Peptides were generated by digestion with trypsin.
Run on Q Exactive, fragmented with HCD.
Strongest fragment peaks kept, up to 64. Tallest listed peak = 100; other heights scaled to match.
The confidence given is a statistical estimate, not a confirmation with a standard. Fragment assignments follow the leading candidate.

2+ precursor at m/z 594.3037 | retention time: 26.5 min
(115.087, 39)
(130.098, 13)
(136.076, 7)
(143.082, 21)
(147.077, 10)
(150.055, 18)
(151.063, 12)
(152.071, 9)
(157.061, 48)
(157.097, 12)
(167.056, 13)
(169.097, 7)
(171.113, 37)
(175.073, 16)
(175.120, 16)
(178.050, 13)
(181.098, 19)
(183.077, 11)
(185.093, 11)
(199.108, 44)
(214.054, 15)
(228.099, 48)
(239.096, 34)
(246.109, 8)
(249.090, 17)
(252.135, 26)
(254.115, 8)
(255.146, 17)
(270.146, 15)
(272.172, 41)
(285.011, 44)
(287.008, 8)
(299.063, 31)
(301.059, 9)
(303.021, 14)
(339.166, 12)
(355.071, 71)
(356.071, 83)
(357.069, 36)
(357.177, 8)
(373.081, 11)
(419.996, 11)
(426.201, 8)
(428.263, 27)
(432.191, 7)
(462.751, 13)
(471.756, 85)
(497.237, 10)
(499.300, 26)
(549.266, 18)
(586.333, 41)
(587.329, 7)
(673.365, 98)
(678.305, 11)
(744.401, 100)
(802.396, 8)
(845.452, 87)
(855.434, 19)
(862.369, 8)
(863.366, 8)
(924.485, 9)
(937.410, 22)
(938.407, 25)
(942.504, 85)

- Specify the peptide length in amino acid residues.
  Peptide length = 13 residues.

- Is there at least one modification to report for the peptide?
  Nope.

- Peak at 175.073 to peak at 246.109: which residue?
  gap=71.036; residue=alanine (A); residue mass=71.037

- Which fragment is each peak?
  175.120 → y1
272.172 → y2
428.263 → y4
499.300 → y5
586.333 → y6
673.365 → y7
744.401 → y8
845.452 → y9
942.504 → y10
471.756 → y10 2+
175.073 → b2
246.109 → b3
255.146 → y2-NH3
924.485 → y10-H2O
462.751 → y10-H2O 2+
157.061 → b2-H2O
228.099 → b3-H2O
426.201 → b5-H2O
497.237 → b6-H2O
147.077 → a2
157.097 → GV internal
169.097 → AP internal
171.113 → PT-CO internal
181.098 → PT-H2O internal
199.108 → PT internal
252.135 → APT-H2O internal
270.146 → APT internal
357.177 → SAPT internal

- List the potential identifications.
  SSAPTASSAGVPR
Estimated probability: 99%

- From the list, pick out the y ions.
  y1, y2, y4, y5, y6, y7, y8, y9 and y10.

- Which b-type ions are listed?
  b2 and b3.